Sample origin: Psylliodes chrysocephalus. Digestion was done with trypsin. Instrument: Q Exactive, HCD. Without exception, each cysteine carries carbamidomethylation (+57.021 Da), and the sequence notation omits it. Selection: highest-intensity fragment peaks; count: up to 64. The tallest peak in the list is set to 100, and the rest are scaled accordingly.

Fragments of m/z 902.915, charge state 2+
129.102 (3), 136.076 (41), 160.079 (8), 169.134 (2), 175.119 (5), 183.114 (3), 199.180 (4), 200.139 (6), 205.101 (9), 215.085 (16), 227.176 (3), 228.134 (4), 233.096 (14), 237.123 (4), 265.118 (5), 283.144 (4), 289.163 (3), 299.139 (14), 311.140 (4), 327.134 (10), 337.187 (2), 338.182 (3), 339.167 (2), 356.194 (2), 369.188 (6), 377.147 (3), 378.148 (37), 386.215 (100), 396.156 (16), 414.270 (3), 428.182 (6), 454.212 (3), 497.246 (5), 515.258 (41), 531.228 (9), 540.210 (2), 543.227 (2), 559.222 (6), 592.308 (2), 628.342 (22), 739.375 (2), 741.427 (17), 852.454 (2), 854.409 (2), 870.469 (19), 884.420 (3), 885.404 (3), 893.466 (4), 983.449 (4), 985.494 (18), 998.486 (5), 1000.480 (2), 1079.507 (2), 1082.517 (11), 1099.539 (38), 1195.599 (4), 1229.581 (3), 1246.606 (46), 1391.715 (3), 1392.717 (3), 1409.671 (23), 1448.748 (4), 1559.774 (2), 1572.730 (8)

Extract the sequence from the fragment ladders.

Taking the precursor at m/z 902.915 with its charge of 2+, we get a neutral mass of 1803.815 Da.

y series, read from the C-terminus, starting from water plus a proton (19.018):
y1 175.119: +156.101 = R
y 289.163: +114.044 = perhaps N, or G + G
y 386.215: +97.052 = P
y 515.258: +129.043 = E
y 628.342: +113.084 = L/I
y 741.427: +113.085 = L/I
y 870.469: +129.042 = E
y 985.494: +115.025 = D
y 1099.539: +114.045 = N
y 1246.606: +147.067 = F
y 1409.671: +163.065 = Y
y 1572.730: +163.059 = Y
Subtract the last y ion from the whole peptide (MH+): 232.09 = a gap that fits M + T (order open)

b fragments, read from the N-terminus, starting with one proton (1.007):
b2 233.096: +232.089 = a gap that fits M + T (order open)
b3 396.156: +163.060 = Y
b4 559.222: +163.066 = Y

Combined: [232.089 Da]YYFNDELLEP[114.044 Da]R. These steps give only the mass of each gap. Read L as L or I.

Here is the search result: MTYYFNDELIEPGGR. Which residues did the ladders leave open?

MT weighs 232.088, for the gap of 232.089.
GG weighs 114.043, for the gap of 114.044.
The peptide's calculated mass is 1803.814 Da.

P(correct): 99%
Peak labels: imm. Y 136.076 | y1 175.119 | internal-LI-CO 199.180 | a2 205.101 | b2-H2O 215.085 | internal-LI 227.176 | b2 233.096 | internal-TY-CO 237.123 | internal-TY 265.118 | internal-YF-CO 283.144 | y3 289.163 | internal-YY-CO 299.139 | internal-YF 311.140 | internal-YY 327.134 | y4-NH3 369.188 | internal-FND 377.147 | b3-H2O 378.148 | y4 386.215 | b3 396.156 | internal-TYY 428.182 | y5-H2O 497.246 | y5 515.258 | a4 531.228 | internal-YFND 540.210 | b4 559.222 | y6 628.342 | y7 741.427 | y8-H2O 852.454 | y8 870.469 | y9 985.494 | y10-NH3 1082.517 | y10 1099.539 | y11-NH3 1229.581 | y11 1246.606 | y12 1409.671 | y13 1572.730